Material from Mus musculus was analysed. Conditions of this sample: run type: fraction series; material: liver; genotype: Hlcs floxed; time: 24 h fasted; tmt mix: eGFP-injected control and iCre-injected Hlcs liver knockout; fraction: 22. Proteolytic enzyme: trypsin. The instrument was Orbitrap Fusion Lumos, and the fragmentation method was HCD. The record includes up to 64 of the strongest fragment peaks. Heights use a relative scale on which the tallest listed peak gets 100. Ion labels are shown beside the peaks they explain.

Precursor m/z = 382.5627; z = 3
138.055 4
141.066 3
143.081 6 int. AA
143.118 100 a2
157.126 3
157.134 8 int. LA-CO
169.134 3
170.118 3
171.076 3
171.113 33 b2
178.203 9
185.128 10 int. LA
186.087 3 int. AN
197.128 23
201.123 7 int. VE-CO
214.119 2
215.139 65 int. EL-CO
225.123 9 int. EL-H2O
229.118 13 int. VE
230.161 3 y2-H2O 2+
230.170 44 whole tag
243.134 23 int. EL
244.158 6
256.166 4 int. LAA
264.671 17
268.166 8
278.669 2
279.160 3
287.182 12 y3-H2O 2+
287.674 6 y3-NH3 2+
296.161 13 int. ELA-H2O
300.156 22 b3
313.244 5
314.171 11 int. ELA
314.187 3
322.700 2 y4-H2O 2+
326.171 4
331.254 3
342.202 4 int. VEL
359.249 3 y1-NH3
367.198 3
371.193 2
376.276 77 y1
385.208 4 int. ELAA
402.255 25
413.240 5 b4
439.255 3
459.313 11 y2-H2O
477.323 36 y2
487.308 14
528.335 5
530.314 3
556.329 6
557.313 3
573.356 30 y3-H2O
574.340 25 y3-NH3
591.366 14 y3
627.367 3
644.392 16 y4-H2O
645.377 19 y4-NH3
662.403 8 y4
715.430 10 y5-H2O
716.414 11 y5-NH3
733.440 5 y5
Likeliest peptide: AVELAANTK(+229.16)
Assignment confidence: almost certain, 99%
Could also be: none
Mods: a TMT 6/10/11-plex tag on K9
Chemical formula: C47[13C]4H89N12[15N]O16
Theoretical neutral mass: 1144.6655 Da
Precursor error: +0.7 ppm
Matched intensity: 79%
Backbone bonds with an ion: 7 of 8
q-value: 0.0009
Order not shown by the fragments: A1-V2